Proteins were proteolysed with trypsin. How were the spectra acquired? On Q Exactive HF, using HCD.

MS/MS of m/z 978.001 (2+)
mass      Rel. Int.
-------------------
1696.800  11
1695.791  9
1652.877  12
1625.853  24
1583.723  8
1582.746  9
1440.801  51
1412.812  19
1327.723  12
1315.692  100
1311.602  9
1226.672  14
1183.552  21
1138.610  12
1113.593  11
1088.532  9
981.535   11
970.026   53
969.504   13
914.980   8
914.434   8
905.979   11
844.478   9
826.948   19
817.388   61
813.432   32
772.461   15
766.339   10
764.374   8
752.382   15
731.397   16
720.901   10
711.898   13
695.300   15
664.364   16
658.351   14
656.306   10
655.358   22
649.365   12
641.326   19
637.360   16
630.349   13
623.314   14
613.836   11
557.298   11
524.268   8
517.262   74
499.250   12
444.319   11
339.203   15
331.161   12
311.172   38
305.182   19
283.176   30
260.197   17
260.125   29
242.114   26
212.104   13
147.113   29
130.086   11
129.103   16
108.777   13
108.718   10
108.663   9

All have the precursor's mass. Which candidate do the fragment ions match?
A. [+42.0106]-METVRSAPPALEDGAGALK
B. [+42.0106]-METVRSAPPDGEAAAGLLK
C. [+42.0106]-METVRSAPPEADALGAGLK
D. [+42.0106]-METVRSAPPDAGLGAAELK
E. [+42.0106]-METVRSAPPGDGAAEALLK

(E)
Tally of matched b and y ions: 8 for A, 11 for B, 8 for C, 8 for D and 14 for E.

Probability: 0.99
Fragment annotation: 817.388 -> b7, 147.113 -> y1, 1183.552 -> b11, 826.948 -> y17^2+, 260.197 -> y2, 129.103 -> y1-H2O, 772.461 -> y8, 969.504 -> precursor-NH3^2+, 1138.610 -> y12, 1652.877 -> y17, 444.319 -> y4, 130.086 -> y1-NH3, 1696.800 -> b17 isotope, 656.306 -> b13^2+, 1582.746 -> b16, 1695.791 -> b17, 1311.602 -> b13, 914.434 -> b8